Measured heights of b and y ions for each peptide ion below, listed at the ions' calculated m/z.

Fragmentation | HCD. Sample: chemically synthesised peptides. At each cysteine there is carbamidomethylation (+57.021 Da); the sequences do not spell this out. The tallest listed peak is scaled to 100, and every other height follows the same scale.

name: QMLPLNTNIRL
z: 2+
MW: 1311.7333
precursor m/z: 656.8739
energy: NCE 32
#m/z;RA;label
132.102;4.7;y1+
260.106;21.5;b2+
288.203;4.7;y2+
373.190;17.3;b3+
470.782;19.4;y8++
527.324;3.7;y9++
591.327;3.2;b10++
616.378;6.7;y5+
730.421;14.8;y6+
843.505;10.5;y7+
940.557;100.0;y8+
1053.641;18.0;y9+
//

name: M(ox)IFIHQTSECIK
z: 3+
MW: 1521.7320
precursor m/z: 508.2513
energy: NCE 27
#m/z;RA;label
147.113;12.7;y1+
260.197;4.0;y2+
261.127;11.0;b2+
329.673;3.0;b5++
369.179;1.8;y6++
393.702;3.0;b6++
408.195;7.4;b3+
420.228;9.7;y3+
433.208;2.9;y7++
444.226;2.7;b7++
501.737;66.6;y8++
521.279;4.7;b4+
549.270;15.2;y4+
558.279;30.3;y9++
631.814;100.0;y10++
636.302;26.9;y5+
658.338;4.3;b5+
688.356;28.0;y11++
737.350;41.8;y6+
865.408;26.2;y7+
1002.467;7.6;y8+
//

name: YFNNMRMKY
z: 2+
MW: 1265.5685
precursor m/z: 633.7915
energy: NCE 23
#m/z;RA;label
182.081;48.1;y1+
311.139;40.6;b2+
478.726;36.2;y7++
543.255;65.3;b8++
552.260;100.0;y8++
728.358;16.3;y5+
842.401;34.8;y6+
956.444;95.3;y7+
1103.512;26.0;y8+
//

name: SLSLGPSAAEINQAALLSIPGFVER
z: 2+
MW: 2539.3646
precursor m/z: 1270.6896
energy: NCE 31
#m/z;RA;label
175.119;6.4;y1+
201.123;3.8;b2+
288.155;4.9;b3+
304.162;3.8;y2+
403.230;3.9;y3+
458.261;1.5;b5+
550.298;1.3;y4+
555.314;0.5;b6+
607.320;3.5;y5+
642.346;0.8;b7+
704.373;100.0;y6+
784.420;1.3;b9+
817.457;10.6;y7+
904.489;23.8;y8+
913.463;2.2;b10+
1017.573;13.4;y9+
1026.547;1.3;b11+
1042.063;1.1;y20++
1070.573;0.5;y21++
1130.657;8.1;y10+
1140.589;0.7;b12+
1201.694;8.8;y11+
1268.648;0.7;b13+
1272.731;6.6;y12+
1339.685;0.8;b14+
1400.790;3.4;y13+
1410.722;0.7;b15+
1514.833;9.6;y14+
1523.806;0.6;b16+
1627.917;4.8;y15+
1636.891;0.3;b17+
1756.959;3.6;y16+
1827.996;4.0;y17+
1899.033;1.0;y18+
1986.065;0.3;y19+
//

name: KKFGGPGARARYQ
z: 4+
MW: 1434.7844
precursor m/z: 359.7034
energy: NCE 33
#m/z;RA;label
129.102;16.6;b2++
147.076;4.6;y1+
231.147;2.3;b4++
257.197;0.6;b2+
306.835;31.9;y8+++
308.184;0.3;b6++
310.140;2.7;y2+
324.191;1.6;b10+++
325.842;0.7;y9+++
347.193;15.8;y5++
372.214;0.7;b8++
382.712;4.8;y6++
404.266;0.3;b3+
411.222;100.0;y7++
436.570;3.2;y12+++
459.749;60.5;y8++
466.241;1.7;y3+
488.260;13.3;y9++
516.770;27.4;y10++
518.309;1.1;b5+
537.278;4.9;y4+
590.305;23.7;y11++
693.379;0.3;y5+
//

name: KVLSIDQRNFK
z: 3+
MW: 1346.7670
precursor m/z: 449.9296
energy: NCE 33
#m/z;RA;label
147.113;31.4;y1+
228.171;8.5;b2+
294.181;13.3;y2+
341.255;5.2;b3+
346.696;86.8;y5++
404.209;12.5;y6++
408.224;6.3;y3+
428.287;7.1;b4+
460.751;25.7;y7++
470.782;2.2;b8++
504.267;84.7;y8++
527.804;3.8;b9++
541.371;2.4;b5+
560.809;100.0;y9++
601.338;5.2;b10++
610.343;37.5;y10++
656.398;9.9;b6+
692.384;73.7;y5+
807.411;73.0;y6+
920.495;30.1;y7+
1007.527;87.1;y8+
1120.611;9.6;y9+
//

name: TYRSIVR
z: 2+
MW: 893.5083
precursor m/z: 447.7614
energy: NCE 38
#m/z;RA;label
175.119;100.0;y1+
265.118;5.6;b2+
274.187;7.6;y2+
421.219;6.2;b3+
474.303;44.8;y4+
508.251;12.7;b4+
621.336;27.4;b5+
720.404;6.7;b6+
//

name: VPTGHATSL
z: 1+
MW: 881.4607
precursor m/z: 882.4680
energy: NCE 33
#m/z;RA;label
197.128;10.4;b2+
355.198;6.4;b4+
492.257;85.5;b5+
528.278;38.8;y5+
563.294;100.0;b6+
585.299;25.9;y6+
664.341;33.5;b7+
686.347;13.1;y7+
751.373;22.1;b8+
783.400;62.8;y8+
//

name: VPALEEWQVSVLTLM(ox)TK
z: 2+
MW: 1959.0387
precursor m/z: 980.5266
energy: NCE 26
#m/z;RA;label
147.113;1.8;y1+
197.128;17.4;b2+
248.160;12.7;y2+
268.166;25.0;b3+
381.250;25.1;b4+
395.196;34.2;y3+
508.280;19.4;y4+
510.292;40.1;b5+
609.328;51.6;y5+
639.335;58.3;b6+
722.412;42.4;y6+
821.480;19.7;y7+
825.414;31.7;b7+
846.948;5.3;y14++
882.466;4.3;y15++
908.512;93.4;y8+
930.992;100.0;y16++
953.473;61.2;b8+
1007.581;60.9;y9+
1052.541;51.4;b9+
1135.639;55.5;y10+
1139.573;9.6;b10+
1238.642;10.6;b11+
1321.718;65.6;y11+
1351.726;16.4;b12+
1450.761;45.3;y12+
1452.773;2.0;b13+
1565.857;4.6;b14+
1579.804;43.7;y13+
1692.888;11.4;y14+
1712.893;1.9;b15+
1763.925;11.5;y15+
//

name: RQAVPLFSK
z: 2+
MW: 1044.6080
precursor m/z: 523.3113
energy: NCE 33
#m/z;RA;label
147.113;30.8;y1+
228.140;7.0;b4++
234.145;62.8;y2+
276.666;23.5;b5++
285.167;1.2;b2+
333.208;2.1;b6++
356.204;5.8;b3+
381.213;25.0;y3+
406.742;1.5;b7++
450.259;0.9;b8++
455.272;58.0;b4+
494.297;3.2;y4+
552.325;2.2;b5+
591.350;18.5;y5+
665.409;100.0;b6+
690.419;0.9;y6+
761.456;1.4;y7+
812.478;53.2;b7+
889.514;1.9;y8+
899.510;19.9;b8+
//

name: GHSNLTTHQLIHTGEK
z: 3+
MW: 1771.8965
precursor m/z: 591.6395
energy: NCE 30
#m/z;RA;label
147.113;16.6;y1+
167.092;16.9;y3++
195.088;71.0;b2+
282.120;6.3;b3+
333.177;6.2;y3+
424.704;5.3;b8++
434.225;6.6;y4+
488.733;15.0;b9++
509.247;4.2;b5+
531.788;19.4;y9++
545.275;5.1;b10++
571.283;19.9;y5+
632.836;5.0;y11++
684.367;17.1;y6+
689.378;4.0;y12++
746.399;7.7;y13++
789.915;100.0;y14++
797.452;28.2;y7+
813.903;4.9;b15++
925.510;16.9;y8+
//

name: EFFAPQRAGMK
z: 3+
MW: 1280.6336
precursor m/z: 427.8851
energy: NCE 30
#m/z;RA;label
147.113;10.3;y1+
277.118;1.8;b2+
278.153;0.6;y2+
335.175;0.6;y3+
345.689;1.7;y6++
394.216;100.0;y7++
429.734;32.1;y8++
503.269;11.1;y9++
562.313;3.3;y5+
576.803;1.1;y10++
690.372;8.4;y6+
787.424;19.0;y7+
858.461;1.9;y8+
//

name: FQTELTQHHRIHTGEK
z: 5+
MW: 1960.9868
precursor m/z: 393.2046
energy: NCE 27
#m/z;RA;label
147.113;37.6;y1+
276.134;39.9;b2+
333.177;4.1;y3+
372.200;30.3;y9+++
377.182;15.6;b3+
420.738;6.7;y7++
434.225;19.7;y4+
448.569;100.0;y11+++
486.264;45.0;y12+++
489.267;37.7;y8++
506.225;6.5;b4+
557.797;46.9;y9++
621.826;10.5;y10++
672.350;24.8;y11++
684.367;3.9;y6+
//

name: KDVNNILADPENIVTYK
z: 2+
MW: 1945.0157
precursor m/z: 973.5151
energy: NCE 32
#m/z;RA;label
147.113;22.7;y1+
244.129;13.7;b2+
310.176;34.2;y2+
343.198;20.2;b3+
411.224;56.5;y3+
457.241;10.6;b4+
510.292;37.1;y4+
540.788;2.3;b10++
571.283;11.8;b5+
623.376;8.3;y5+
662.331;9.2;b12++
684.367;43.7;b6+
718.873;11.9;b13++
737.419;12.3;y6+
797.452;27.1;b7+
866.462;4.0;y7+
868.489;20.7;b8+
963.515;100.0;y8+
983.516;64.0;b9+
1078.542;27.2;y9+
1149.579;36.3;y10+
1209.611;5.3;b11+
1262.663;49.5;y11+
1323.654;10.4;b12+
1375.747;9.9;y12+
1436.738;5.3;b13+
1489.790;5.5;y13+
1535.806;4.8;b14+
1603.833;6.1;y14+
1636.854;1.8;b15+
1702.901;2.0;y15+
//